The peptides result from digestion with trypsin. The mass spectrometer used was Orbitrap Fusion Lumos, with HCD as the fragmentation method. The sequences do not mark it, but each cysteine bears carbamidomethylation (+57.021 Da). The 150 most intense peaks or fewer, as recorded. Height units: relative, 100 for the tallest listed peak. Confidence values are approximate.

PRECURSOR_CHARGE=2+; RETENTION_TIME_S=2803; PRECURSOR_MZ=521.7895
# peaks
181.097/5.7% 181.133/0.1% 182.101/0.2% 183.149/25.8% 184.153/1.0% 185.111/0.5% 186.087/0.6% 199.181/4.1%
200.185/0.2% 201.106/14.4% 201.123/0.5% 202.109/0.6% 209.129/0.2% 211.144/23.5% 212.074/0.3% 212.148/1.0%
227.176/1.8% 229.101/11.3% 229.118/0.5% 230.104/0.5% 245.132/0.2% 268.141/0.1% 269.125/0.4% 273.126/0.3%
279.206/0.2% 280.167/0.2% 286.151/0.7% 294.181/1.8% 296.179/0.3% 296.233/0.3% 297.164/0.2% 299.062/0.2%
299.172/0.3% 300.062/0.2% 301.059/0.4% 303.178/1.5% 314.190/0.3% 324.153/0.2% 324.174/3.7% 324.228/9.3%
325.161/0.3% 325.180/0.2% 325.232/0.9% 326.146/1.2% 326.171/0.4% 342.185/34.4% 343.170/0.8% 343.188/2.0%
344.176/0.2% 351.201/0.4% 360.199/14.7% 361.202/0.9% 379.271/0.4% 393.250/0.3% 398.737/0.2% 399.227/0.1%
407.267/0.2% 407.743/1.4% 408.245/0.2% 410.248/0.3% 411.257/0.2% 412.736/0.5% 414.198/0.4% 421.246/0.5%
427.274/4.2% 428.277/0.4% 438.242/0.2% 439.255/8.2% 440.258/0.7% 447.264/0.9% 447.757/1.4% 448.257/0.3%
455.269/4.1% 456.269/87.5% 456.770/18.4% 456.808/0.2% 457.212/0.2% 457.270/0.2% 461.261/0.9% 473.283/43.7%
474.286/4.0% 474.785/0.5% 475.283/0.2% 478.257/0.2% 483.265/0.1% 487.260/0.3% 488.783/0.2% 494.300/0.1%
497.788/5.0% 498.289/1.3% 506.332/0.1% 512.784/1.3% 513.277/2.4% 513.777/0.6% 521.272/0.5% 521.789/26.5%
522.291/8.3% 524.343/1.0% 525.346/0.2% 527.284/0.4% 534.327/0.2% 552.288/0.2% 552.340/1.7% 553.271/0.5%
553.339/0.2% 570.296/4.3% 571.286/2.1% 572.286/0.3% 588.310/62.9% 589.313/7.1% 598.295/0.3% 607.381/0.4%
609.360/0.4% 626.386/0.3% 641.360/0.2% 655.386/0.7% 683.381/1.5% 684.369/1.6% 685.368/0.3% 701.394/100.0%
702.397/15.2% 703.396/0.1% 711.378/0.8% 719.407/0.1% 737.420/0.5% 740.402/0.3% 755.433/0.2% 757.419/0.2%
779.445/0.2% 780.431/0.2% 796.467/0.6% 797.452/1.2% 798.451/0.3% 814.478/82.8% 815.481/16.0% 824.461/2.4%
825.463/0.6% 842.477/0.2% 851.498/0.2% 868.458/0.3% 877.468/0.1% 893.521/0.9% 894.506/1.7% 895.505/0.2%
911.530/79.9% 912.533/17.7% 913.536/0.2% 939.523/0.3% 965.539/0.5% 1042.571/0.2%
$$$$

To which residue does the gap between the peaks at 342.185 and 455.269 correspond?
The two peaks differ by 113.084; this matches leucine or isoleucine (L/I), residue mass 113.084.

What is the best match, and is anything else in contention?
{"MPLLDLGQR": "99%"}

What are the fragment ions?
303.178	y2
360.199	y3
473.283	y4
588.310	y5
701.394	y6
351.201	y6++
814.478	y7
407.743	y7++
911.530	y8
456.269	y8++
229.101	b2
342.185	b3
455.269	b4
570.296	b5
683.381	b6
740.402	b7
868.458	b8
286.151	y2-NH3
343.170	y3-NH3
571.286	y5-NH3
684.369	y6-NH3
796.467	y7-H2O
797.452	y7-NH3
398.737	y7-H2O++
399.227	y7-NH3++
893.521	y8-H2O
894.506	y8-NH3
447.264	y8-H2O++
447.757	y8-NH3++
324.174	b3-H2O
552.288	b5-H2O
201.106	a2
314.190	a3
427.274	a4
655.386	a6
512.784	precursor-H2O++
513.277	precursor-NH3++
521.789	precursor++
1042.571	precursor
183.149	internal PL-CO
186.087	internal GQ
199.181	internal LL-CO
201.123	internal LD-CO
211.144	internal PL
227.176	internal LL
229.118	internal LD
299.172	internal LGQ
324.228	internal PLL
414.198	internal DLGQ
439.255	internal PLLD
552.340	internal PLLDL
609.360	internal PLLDLG
184.153	internal PL-CO M+1
200.185	internal LL-CO M+1
202.109	a2 M+1
212.148	internal PL M+1
230.104	b2 M+1
325.180	b3-H2O M+1
325.232	internal PLL M+1
343.188	b3 M+1
344.176	y3-NH3 M+1
361.202	y3 M+1
408.245	y7++ M+1
428.277	a4 M+1
440.258	internal PLLD M+1
448.257	y8-NH3++ M+1
456.770	y8++ M+1
457.270	y8++ M+2
474.286	y4 M+1
513.777	precursor-NH3++ M+1
522.291	precursor++ M+1
553.339	internal PLLDL M+1
572.286	y5-NH3 M+1
589.313	y5 M+1
685.368	y6-NH3 M+1
702.397	y6 M+1
703.396	y6 M+2
798.451	y7-NH3 M+1
815.481	y7 M+1
895.505	y8-NH3 M+1
912.533	y8 M+1
913.536	y8 M+2

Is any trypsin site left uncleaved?
No missed sites.